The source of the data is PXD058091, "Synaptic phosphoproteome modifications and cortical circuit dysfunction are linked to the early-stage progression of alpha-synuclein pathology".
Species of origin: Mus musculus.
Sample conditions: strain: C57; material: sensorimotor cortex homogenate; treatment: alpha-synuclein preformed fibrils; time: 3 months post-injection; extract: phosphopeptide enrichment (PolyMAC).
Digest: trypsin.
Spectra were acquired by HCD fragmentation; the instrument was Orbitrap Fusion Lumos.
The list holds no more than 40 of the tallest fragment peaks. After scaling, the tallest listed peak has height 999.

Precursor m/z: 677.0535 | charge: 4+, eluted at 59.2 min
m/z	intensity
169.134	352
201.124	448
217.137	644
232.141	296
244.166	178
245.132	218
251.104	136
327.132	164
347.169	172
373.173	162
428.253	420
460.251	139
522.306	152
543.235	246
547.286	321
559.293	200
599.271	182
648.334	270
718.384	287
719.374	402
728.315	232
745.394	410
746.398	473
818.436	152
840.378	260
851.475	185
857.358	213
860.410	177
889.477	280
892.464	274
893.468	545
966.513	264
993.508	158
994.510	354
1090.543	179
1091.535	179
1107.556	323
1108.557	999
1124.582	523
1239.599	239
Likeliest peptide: KDEPEEEEDDEDDLKAVATSLDGR
Confidence: confident
Mods: none; Elemental formula: C109H173N29O51; Matched intensity: 29%; Measured neutral mass: 2704.185 Da; Order not fixed by the main ion series: K1-E3, P4-E5, D9-K15, G23-R24
Assigned peaks: 232.141 [y2], 347.169 [y3], 373.173 [b3], 428.253 [internal-DLKA], 460.251 [y4], 547.286 [y5], 599.271 [b5], 648.334 [y6], 719.374 [y7], 728.315 [b6], 818.436 [y8], 857.358 [b7], 860.410 [y16^2+], 889.477 [y9]